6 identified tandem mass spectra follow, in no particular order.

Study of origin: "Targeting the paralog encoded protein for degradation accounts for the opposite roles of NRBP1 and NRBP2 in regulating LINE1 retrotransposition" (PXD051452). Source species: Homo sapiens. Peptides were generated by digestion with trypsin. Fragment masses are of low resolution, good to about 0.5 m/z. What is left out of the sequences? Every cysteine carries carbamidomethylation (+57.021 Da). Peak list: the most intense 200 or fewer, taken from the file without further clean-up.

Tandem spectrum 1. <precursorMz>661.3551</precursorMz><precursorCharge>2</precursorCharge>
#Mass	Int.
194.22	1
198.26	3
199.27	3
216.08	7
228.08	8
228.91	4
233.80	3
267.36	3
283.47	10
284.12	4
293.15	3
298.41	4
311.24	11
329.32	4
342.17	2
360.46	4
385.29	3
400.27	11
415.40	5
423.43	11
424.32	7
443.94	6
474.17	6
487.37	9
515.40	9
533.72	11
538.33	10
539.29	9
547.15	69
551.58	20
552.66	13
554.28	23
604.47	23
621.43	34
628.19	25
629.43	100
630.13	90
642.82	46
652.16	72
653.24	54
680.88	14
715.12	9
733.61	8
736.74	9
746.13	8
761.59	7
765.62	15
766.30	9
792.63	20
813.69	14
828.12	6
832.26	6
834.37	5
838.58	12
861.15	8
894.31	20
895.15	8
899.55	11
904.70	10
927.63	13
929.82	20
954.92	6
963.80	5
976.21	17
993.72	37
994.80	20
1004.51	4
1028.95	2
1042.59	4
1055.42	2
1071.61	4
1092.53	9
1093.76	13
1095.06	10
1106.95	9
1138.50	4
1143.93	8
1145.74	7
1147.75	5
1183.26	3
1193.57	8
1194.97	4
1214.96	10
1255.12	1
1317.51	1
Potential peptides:
#1 NTIVETLKM[+15.9949]EK (firm)
Intensity explained: 24%
Bonds covered: 6 of 10
Protein's organism: Homo sapiens
Neutral mass: 1320.696 Da
Assigned peaks:
- 652.16: p-H2O^2
- 993.72: y8
- 604.47: y10^2
- 554.28: y9^2
- 551.58: y4
- 994.80: y8 isotope
- 765.62: y6
- 423.43: y3
- 311.24: b3-H2O
- 899.55: b8
- 400.27: a4
- 1106.95: y9
- 216.08: b2
- 1147.75: a10
- 329.32: b3
- 198.26: b2-H2O

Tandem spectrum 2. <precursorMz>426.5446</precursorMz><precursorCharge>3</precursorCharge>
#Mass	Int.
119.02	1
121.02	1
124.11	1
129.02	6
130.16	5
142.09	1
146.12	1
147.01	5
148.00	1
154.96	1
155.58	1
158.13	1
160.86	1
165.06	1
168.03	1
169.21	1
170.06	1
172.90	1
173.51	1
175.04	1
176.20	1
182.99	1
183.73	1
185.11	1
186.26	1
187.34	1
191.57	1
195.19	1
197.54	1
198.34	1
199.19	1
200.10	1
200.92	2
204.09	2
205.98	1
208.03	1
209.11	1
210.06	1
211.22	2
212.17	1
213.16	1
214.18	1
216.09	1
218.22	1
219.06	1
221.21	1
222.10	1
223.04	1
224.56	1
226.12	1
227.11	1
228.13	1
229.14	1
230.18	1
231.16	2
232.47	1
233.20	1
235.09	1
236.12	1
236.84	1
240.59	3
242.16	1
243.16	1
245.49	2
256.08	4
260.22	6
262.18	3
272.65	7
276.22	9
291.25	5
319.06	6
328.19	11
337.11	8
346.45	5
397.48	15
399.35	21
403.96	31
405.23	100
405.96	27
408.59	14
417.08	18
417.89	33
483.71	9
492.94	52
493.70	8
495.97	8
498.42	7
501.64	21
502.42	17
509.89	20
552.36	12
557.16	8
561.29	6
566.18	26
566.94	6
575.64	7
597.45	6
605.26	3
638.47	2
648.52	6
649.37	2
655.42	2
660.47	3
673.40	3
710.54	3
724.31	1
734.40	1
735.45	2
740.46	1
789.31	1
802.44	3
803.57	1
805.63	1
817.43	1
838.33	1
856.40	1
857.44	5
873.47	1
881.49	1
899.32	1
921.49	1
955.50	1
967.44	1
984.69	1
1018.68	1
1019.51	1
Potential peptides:
#1 FKEAEEM[+15.9949]HIK (firm)
Intensity explained: 45%
Bonds covered: 8 of 9
Protein's organism: Homo sapiens
Neutral mass: 1276.612 Da
Assigned peaks:
- 405.23: b3
- 492.94: y8-H2O^2
- 566.18: y9^2 or b9^2
- 501.64: y8^2
- 509.89: b8^2
- 397.48: y3
- 328.19: y5-H2O^2
- 276.22: b2
- 337.11: y5^2
- 272.65: y4^2
- 260.22: y2
- 147.01: y1
- 605.26: b5
- 673.40: y5
- 802.44: y6
- 655.42: y5-H2O
- 803.57: y6 isotope

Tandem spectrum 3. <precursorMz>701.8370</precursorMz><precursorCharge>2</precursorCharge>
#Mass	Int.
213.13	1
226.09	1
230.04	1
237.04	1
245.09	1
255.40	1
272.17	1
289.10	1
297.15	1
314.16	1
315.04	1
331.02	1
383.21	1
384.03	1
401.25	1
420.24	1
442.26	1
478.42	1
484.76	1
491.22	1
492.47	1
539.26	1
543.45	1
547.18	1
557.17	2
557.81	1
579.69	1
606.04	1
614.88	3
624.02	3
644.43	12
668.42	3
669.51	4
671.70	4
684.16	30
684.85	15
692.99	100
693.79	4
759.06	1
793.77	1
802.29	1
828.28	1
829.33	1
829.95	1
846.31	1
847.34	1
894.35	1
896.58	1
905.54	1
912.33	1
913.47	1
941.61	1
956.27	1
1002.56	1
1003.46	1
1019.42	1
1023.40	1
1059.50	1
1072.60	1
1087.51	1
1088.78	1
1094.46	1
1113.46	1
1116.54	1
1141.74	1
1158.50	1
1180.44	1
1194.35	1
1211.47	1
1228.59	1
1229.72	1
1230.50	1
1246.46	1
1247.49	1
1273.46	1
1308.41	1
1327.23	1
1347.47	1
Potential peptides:
#1 DREREPEAASSR (good)
Intensity explained: 60%
Bonds covered: 2 of 11
Protein's organism: Homo sapiens
Neutral mass: 1401.659 Da
Assigned peaks:
- 692.99: p-H2O^2
- 644.43: y11^2
- 669.51: b5-NH3
- 614.88: b11^2
- 668.42: b5-H2O

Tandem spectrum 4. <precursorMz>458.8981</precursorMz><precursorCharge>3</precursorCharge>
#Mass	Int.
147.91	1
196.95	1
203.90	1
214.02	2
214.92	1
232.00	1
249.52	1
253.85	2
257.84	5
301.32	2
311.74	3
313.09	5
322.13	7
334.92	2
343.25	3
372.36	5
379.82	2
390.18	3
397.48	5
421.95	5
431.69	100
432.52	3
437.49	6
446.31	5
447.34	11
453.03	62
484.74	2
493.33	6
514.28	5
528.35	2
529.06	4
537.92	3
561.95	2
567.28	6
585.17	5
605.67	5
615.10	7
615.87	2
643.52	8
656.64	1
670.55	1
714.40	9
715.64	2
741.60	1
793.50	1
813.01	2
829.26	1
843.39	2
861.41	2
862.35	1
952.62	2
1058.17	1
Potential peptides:
#1 ELM[+15.9949]RGEEGRPGK (firm)
Intensity explained: 66%
Bonds covered: 4 of 11
Protein's organism: Homo sapiens
Neutral mass: 1373.672 Da
Assigned peaks:
- 431.69: b7^2
- 453.03: p-H2O^3
- 714.40: b6-H2O
- 643.52: y6
- 322.13: y6^2
- 493.33: y9^2
- 514.28: y5
- 257.84: y5^2
- 537.92: b9^2
- 390.18: b3
- 843.39: b7-H2O
- 528.35: b4-H2O
- 861.41: b7
- 862.35: b7 isotope

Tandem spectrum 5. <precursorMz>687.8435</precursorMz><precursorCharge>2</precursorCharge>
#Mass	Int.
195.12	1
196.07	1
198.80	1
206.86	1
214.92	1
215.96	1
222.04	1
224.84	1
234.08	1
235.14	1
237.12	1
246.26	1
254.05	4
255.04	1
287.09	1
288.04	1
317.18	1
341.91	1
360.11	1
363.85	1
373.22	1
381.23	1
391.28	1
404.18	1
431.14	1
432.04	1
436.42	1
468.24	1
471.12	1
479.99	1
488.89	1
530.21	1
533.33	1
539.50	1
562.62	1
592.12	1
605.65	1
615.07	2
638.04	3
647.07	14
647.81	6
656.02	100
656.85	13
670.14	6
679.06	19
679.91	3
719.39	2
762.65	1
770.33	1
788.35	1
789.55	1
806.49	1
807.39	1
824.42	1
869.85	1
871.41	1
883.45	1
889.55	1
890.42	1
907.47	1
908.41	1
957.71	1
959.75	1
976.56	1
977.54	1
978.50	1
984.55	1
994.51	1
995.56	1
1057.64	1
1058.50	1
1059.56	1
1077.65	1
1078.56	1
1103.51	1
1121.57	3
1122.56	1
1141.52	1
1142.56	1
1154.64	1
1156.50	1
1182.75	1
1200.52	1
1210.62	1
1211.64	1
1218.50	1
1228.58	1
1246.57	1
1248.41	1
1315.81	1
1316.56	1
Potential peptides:
#1 RPHTLNSTSM[+15.9949]SK (good)
Intensity explained: 67%
Bonds covered: 2 of 11
Protein's organism: Homo sapiens
Neutral mass: 1373.672 Da
Assigned peaks:
- 656.02: y6
- 679.06: p-H2O^2
- 656.85: y6 isotope
- 254.05: b2
- 638.04: y6-H2O
- 1121.57: y10
- 1122.56: y10 isotope

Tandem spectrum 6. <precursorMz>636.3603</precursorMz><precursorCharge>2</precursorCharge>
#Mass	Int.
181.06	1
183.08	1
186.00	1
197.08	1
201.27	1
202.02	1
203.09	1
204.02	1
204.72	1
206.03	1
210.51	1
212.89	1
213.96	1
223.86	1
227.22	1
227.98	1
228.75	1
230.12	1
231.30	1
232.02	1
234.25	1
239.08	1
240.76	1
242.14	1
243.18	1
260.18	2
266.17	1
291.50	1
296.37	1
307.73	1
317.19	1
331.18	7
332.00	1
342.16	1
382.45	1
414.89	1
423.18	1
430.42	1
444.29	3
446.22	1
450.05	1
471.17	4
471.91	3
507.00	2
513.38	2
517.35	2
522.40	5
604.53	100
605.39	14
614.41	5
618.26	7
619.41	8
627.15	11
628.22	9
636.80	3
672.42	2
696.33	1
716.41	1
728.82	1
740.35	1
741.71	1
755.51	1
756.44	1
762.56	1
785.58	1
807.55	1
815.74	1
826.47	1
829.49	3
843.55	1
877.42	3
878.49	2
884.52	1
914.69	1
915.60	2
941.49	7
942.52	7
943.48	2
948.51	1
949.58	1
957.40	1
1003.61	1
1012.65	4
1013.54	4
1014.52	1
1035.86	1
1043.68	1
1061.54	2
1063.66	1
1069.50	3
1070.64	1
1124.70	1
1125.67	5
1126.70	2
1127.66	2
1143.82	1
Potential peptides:
#1 [+42.0106]-VRMNVLADALK (firm)
Intensity explained: 15%
Bonds covered: 4 of 10
Protein's organism: Homo sapiens
Neutral mass: 1270.706 Da
Assigned peaks:
- 627.15: p-H2O^2
- 941.49: b8
- 331.18: y3
- 614.41: a5
- 1125.67: b10
- 1012.65: b9
- 1126.70: b10 isotope
- 517.35: y5